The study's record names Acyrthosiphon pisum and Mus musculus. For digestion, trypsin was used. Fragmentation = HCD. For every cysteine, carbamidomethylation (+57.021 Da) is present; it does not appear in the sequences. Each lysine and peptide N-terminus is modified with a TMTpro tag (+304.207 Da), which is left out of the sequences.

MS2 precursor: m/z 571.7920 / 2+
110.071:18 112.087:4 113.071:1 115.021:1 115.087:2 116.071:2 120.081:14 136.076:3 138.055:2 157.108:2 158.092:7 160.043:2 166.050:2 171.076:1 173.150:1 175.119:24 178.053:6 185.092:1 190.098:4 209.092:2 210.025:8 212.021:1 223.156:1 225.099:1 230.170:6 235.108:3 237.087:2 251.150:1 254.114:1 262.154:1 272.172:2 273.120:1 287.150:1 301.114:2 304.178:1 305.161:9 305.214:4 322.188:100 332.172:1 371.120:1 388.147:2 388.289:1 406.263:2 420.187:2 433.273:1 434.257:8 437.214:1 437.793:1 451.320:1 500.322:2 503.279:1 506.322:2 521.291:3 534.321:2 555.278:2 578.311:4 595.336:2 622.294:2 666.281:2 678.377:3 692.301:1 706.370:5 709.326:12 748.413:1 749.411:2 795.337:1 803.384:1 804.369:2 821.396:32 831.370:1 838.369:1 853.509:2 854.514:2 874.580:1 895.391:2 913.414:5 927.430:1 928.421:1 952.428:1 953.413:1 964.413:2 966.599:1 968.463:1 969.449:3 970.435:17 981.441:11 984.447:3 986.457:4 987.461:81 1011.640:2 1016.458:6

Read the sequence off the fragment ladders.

Precursor: m/z 571.7920; charge: 2+; neutral mass: 1141.569 Da.

y ladder (C-terminus first), start = water + proton (19.018):
y1 175.119: +156.101 = R
y2 322.188: +147.069 = F
y3 437.214: +115.026 = D
y5 622.294: +185.080 = tentatively A + N, or G + Q, order unknown
y6 709.326: +87.032 = S
From the last y ion to the intact peptide (MH+): 433.25 = E with the terminal +304.21

Reading from the N-terminal end, the b series starts at a proton (1.007):
b1 434.257: +433.250 = E with the terminal +304.21
b2 521.291: +87.034 = S
b3 578.311: +57.020 = G
b4 706.370: +128.059 = Q
b5 821.396: +115.026 = D
b6 968.463: +147.067 = F
Step from the final b ion to the whole peptide (MH+ - H2O): 156.10 = R

Result: ESGQDFR, 1141.569 Da (calculated).

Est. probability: 0.99
What each peak is: [(112.087, "Imm-R-17"), (120.081, "Imm-F"), (157.108, "y(1)-18"), (158.092, "y(1)-17"), (175.119, "y(1)"), (273.120, "SGQ internal"), (301.114, "GQD internal"), (304.178, "y(2)-18"), (305.161, "y(2)-17"), (305.214, "intact tag"), (322.188, "y(2)"), (388.147, "SGQD internal"), (406.263, "a(1)"), (420.187, "y(3)-17"), (434.257, "b(1)"), (437.214, "y(3)"), (503.279, "b(2)-18"), (521.291, "b(2)"), (578.311, "b(3)"), (622.294, "y(5)"), (678.377, "a(4)"), (692.301, "y(6)-17"), (706.370, "b(4)"), (709.326, "y(6)"), (803.384, "b(5)-18"), (804.369, "b(5)-17"), (821.396, "b(5)"), (968.463, "b(6)")]